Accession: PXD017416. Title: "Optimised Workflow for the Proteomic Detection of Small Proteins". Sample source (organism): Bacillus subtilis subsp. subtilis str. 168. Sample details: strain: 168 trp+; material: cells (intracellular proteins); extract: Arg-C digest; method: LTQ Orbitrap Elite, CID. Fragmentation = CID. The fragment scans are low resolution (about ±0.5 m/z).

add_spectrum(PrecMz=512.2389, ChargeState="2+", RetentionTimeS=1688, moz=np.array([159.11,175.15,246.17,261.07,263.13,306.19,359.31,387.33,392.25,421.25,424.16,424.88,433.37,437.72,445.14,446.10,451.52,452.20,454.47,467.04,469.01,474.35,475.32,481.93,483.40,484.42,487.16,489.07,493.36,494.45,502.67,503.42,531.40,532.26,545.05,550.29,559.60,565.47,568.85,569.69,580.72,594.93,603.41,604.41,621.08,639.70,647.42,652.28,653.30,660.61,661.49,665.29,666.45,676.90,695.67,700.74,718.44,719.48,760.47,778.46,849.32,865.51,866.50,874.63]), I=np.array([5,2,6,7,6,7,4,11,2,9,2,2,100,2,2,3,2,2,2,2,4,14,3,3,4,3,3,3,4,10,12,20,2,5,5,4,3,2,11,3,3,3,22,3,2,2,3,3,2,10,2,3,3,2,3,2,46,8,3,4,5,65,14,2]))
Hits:
- SAFDEDLAR 99%
PTMs: none | Calculated mass: 1022.4669 Da | Error: -3.6 ppm | Matched intensity: 68% | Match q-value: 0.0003 | Protein's organism: Bacillus subtilis | Residues whose order the peaks leave open: S1-A2
Fragment assignments: 159.11 (b(2)); 175.15 (y(1)); 246.17 (y(2)); 306.19 (b(3)); 359.31 (y(3)); 421.25 (b(4)); 433.37 (y(7)(2+)); 474.35 (y(4)); 475.32 (y(4) isotope); 503.42 (parent-18(2+)); 532.26 (b(5)-18); 550.29 (b(5)); 603.41 (y(5)); 604.41 (y(5) isotope); 665.29 (b(6)); 718.44 (y(6)); 719.48 (y(6) isotope); 760.47 (b(7)-18); 778.46 (b(7)); 865.51 (y(7)); 866.50 (y(7) isotope)